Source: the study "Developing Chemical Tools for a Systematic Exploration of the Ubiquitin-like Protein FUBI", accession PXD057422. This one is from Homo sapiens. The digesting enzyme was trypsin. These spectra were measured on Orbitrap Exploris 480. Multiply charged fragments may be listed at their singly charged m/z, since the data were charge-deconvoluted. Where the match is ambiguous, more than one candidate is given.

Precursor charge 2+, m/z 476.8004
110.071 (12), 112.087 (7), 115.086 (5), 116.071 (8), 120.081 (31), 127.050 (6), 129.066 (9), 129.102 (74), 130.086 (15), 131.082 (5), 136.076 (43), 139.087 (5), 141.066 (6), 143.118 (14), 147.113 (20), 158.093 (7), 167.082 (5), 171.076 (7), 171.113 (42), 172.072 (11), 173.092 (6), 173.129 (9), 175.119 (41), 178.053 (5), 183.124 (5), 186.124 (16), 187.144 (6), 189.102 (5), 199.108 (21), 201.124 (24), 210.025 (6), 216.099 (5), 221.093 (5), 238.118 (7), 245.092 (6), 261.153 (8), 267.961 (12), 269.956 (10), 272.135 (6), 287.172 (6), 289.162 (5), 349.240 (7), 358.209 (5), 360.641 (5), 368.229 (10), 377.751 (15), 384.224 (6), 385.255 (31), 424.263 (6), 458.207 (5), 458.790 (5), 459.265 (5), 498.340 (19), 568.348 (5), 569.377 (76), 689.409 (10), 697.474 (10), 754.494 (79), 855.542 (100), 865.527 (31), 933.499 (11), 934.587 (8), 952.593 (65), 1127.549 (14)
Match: PTGKAIPIR
Reliability: 0.99
Next best: none
Modifications: none; Explained intensity: 53%; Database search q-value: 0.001; Organism: Homo sapiens; Cleavage: one end was not made by the enzyme; Residues the ladder does not order: P7-I8
Fragment assignments: y1 +R (175.119), y3 +PI (385.255), y4 +I (498.340), y5 +A (569.377), y6 +K (697.474), y6^2+ (349.240), y7 +G (754.494), y7^2+ (377.751), y8 +T (855.542), b2 +PT (199.108), b4 +GK (384.224), b6 +AI (568.348), y1-17 (158.093), y3-17 (368.229), b3-18 (238.118), a2 (171.113), p (952.593), int. GK (186.124), int. TGK (287.172), int. TGKA (358.209), immonium R-17 (112.087)